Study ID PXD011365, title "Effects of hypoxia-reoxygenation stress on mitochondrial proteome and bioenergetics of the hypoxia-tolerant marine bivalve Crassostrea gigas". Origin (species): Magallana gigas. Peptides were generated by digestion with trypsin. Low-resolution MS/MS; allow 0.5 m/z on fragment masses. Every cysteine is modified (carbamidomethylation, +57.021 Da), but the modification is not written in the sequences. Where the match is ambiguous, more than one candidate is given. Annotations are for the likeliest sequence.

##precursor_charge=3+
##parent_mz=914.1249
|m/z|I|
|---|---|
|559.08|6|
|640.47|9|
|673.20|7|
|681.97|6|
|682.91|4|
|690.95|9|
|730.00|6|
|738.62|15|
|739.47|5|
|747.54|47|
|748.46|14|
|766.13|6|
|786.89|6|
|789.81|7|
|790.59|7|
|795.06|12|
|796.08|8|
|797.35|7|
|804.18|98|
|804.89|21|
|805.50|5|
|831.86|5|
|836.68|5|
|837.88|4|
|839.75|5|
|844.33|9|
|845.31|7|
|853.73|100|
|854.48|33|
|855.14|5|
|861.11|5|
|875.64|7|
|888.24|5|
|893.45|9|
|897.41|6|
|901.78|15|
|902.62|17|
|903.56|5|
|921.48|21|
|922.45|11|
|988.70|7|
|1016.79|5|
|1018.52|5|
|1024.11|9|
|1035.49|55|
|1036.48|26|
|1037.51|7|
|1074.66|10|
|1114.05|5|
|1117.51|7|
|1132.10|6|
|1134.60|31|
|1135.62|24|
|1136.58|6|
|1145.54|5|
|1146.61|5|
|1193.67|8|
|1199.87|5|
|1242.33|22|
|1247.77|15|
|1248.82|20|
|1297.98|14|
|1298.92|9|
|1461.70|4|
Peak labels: y8 at 921.48, y9 at 1035.49, y10 at 1134.60, y11 at 1247.77, y13 at 1461.70, y17++ at 988.70, b10++ at 640.47, b11++ at 690.95, b12++ at 747.54, b13++ at 804.18, b14++ at 853.73, b17++ at 1016.79, b22++ at 1297.98, y9-NH3 at 1018.52, b12-H2O++ at 738.62, b13-H2O++ at 795.06, y8 M+1 at 922.45, y9 M+1 at 1036.48, y10 M+1 at 1135.62
What it could be:
- CKDDVFTHLYTLIVNPDNSYVVK (99%)
Modifications: only the fixed ones
Molecular formula: C124H190N30O38S
Intensity explained: 57%
Bond coverage: 9 of 22
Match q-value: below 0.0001
Stretches of unproven order: C1-F6, T7-Y10, P16-D17, N18-V22